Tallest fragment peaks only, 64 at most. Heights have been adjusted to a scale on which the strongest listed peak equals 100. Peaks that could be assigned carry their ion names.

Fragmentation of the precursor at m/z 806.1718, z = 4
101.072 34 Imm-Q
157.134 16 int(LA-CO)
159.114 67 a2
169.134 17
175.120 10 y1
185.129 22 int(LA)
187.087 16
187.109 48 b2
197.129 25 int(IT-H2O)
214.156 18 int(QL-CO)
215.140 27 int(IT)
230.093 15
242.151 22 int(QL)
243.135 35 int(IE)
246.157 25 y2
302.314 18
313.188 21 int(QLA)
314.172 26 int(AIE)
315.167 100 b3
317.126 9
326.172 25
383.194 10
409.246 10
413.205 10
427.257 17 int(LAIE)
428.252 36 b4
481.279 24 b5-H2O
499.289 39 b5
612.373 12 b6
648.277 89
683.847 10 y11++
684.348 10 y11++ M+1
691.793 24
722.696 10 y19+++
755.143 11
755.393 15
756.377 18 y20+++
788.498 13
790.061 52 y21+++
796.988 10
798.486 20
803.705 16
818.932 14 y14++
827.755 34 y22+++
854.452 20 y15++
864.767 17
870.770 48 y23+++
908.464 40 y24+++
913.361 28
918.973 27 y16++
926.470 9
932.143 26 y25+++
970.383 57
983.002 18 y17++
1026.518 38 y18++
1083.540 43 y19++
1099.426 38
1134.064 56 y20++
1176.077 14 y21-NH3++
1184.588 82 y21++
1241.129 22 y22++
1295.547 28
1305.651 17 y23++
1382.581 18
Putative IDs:
1. SVQLAIEITTNSQEAAAKHEAQRLEQEAR, probability 99%
Molecular formula: C134H225N43O49 | Calculated mass: 3220.6436 Da | Precursor error: +4.5 ppm | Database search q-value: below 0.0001 | Organism: Bos taurus

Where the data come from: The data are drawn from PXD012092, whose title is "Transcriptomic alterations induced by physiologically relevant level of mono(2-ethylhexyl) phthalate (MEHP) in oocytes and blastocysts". The sample analysed here came from Bos taurus. The sample: material: in vitro matured oocytes (pool of 200). Digestion enzyme: trypsin. Measured on Q Exactive.